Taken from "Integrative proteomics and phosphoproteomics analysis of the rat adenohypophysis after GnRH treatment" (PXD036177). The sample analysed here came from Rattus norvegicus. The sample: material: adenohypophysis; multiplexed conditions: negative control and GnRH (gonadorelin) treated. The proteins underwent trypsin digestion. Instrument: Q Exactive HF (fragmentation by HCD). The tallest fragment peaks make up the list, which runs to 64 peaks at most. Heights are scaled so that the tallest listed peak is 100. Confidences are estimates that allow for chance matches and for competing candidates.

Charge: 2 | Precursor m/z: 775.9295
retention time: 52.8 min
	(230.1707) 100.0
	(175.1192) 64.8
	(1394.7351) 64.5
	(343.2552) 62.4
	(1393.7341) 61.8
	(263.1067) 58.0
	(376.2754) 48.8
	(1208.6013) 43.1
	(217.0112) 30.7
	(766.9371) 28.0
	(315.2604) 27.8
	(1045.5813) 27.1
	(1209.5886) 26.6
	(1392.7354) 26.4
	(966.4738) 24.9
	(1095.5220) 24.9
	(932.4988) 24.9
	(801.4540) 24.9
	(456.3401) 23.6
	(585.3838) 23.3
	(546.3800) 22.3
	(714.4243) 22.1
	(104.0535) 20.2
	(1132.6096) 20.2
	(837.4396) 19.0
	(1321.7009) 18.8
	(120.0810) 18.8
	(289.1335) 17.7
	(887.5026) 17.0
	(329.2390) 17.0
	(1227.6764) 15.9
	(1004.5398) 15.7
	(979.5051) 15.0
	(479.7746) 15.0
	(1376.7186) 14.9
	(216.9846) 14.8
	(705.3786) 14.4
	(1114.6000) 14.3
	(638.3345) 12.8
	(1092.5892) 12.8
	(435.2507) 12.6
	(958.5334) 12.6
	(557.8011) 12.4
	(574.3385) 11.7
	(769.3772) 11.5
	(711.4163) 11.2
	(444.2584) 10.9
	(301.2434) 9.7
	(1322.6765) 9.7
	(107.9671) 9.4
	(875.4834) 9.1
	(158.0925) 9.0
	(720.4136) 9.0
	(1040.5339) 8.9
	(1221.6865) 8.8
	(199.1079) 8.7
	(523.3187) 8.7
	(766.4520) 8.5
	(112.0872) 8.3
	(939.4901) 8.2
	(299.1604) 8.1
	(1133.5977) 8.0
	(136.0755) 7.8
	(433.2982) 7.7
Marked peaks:
230.1707	whole tag
175.1192	y1
343.2552	b1
1208.6013	y10
315.2604	a1
1045.5813	b7
966.4738	y8
1095.5220	y9
932.4988	b6
801.4540	b5
456.3401	b2
585.3838	b3
714.4243	b4
104.0535	imm M
1132.6096	b8
837.4396	y7
289.1335	y2-17
1227.6764	b9-18
1376.7186	b10
1114.6000	b8-18
158.0925	y1-17
112.0872	imm R-17
Potential peptides:
- [+229.1629]-LLEESMLSLMR - confident, 99%
Chemical formula: C64[13C]4H120N15[15N]O20S2
Error: +2.2 ppm
Bond coverage: 9 of 10
Source protein: Spectrin repeat containing, nuclear envelope family member 3 (Syne3, A0ABK0KWW8)
Taxon: Rattus norvegicus
Precursor neutral mass: 1549.844 Da